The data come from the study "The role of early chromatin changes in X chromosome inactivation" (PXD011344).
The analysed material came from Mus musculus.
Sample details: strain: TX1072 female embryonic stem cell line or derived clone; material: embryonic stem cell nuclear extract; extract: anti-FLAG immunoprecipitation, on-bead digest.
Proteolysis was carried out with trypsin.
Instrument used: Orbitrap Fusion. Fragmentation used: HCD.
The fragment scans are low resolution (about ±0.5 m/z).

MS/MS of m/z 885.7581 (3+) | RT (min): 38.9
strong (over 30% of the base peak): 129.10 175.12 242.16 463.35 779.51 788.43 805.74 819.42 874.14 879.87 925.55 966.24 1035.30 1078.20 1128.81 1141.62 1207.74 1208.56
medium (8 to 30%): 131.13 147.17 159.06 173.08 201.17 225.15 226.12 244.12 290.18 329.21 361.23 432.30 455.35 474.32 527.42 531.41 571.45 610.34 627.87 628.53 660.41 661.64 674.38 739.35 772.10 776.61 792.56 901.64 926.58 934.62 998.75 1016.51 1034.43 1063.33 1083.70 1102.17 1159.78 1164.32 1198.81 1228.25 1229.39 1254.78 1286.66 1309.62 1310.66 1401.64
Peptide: LQSATSHESMLTDLSEHQEVASVR, probability 0.99
PTMs: none
Theoretical neutral mass: 2654.2606 Da
Precursor error: -3.1 ppm
Explained intensity: 54%
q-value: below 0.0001
From protein: Rho GTPase-activating protein 7 (Dlc1, Q9R0Z9)
Order not fixed by the main ion series: L1-Q2, S9-T12, S15-E16, S22-V23
Assigned peaks: 175.12 [y1+]; 225.15 [b2-NH3+]; 242.16 [b2+]; 329.21 [b3+]; 361.23 [y3+]; 432.30 [y4+]; 463.35 [y8++]; 531.41 [y5+]; 571.45 [y10++]; 627.87 [y11++]; 660.41 [y6+]; 776.61 [y21+++]; 788.43 [y7+]; 792.56 [y14++ or b15-H2O++]; 805.74 [y22+++]; 879.87 [p-H2O+++]; 901.64 [y16++]; 925.55 [y8+]; 926.58 [y8+ iso1]; 934.62 [b17++]; 966.24 [y17++]; 998.75 [b18++]; 1034.43 [y18++]; 1063.33 [b19++]; 1078.20 [y19++]; 1128.81 [y20++]; 1141.62 [y10+]; 1164.32 [y21++]; 1207.74 [y22++]; 1254.78 [y11+]; 1286.66 [b12+]; 1401.64 [b13+]